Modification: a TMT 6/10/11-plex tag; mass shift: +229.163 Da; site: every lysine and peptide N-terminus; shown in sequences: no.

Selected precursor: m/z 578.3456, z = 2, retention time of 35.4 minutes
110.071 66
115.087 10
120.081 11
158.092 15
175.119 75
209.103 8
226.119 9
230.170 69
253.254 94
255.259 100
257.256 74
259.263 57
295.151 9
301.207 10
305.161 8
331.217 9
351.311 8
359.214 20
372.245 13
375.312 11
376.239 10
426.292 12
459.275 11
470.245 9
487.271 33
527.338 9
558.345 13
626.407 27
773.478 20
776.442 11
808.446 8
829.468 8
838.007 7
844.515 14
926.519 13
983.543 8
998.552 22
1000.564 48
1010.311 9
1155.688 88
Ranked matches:
#1 PVTVFAHR (0.99)
Modifications: only the fixed ones | Chemical formula: C51[13C]4H87N14[15N]O12 | Calculated monoisotopic mass: 1154.6763 Da | Mass error: +0.3 ppm | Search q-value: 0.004 | Residues the ladder does not order: none
What each peak is:
110.071  immonium H
120.081  immonium F
158.092  y1-NH3
175.119  y1
230.170  tag ion
295.151  y2-NH3
426.292  b2
527.338  b3
626.407  b4
773.478  b5
829.468  y7
844.515  b6
1155.688  p

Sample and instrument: The sample is from Lathyrus oleraceus subsp. oleraceus. Recorded for this sample: material: seed protein isolate. The protein sample was treated with trypsin for digestion. For these measurements the instrument was Q Exactive.